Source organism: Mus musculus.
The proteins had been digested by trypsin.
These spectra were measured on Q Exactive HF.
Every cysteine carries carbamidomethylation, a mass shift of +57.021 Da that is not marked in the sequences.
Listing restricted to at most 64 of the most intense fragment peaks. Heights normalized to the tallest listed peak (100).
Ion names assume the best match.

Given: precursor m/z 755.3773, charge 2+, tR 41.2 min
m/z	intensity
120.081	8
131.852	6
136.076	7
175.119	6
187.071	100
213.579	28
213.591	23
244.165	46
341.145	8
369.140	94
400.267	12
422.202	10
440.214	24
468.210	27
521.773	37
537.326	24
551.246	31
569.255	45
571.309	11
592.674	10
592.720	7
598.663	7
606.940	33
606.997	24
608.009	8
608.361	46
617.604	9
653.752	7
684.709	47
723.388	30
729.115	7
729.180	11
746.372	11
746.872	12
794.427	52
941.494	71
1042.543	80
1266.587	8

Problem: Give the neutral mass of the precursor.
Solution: Neutral mass: 1508.740 Da; formula: (m/z − 1.00728) × 2.

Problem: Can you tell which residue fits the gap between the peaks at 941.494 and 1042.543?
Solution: Gap: 101.049 | Match: threonine (T) | Residue mass: 101.048

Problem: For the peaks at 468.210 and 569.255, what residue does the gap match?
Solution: With a residue mass of 101.048, threonine (T) matches the gap of 101.045.

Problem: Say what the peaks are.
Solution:
244.165 → y2+
400.267 → y3+
537.326 → y4+
608.361 → y5+
723.388 → y6+
794.427 → y7+
941.494 → y8+
1042.543 → y9+
521.773 → y9++
571.309 → y10++
369.140 → b4+
468.210 → b5+
569.255 → b6+
1266.587 → b12+
551.246 → b6-H2O+
341.145 → a4+
440.214 → a5+
746.372 → prec-H2O++
187.071 → internal-GE
120.081 → Imm-F
746.872 → prec-H2O++ isotope

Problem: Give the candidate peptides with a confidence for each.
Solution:
- [Gln->pyro-Glu]-QAGEVTFADAHRPK | very high, 99%

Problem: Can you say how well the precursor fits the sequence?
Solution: Calculated m/z: 755.3759; error: +1.9 ppm.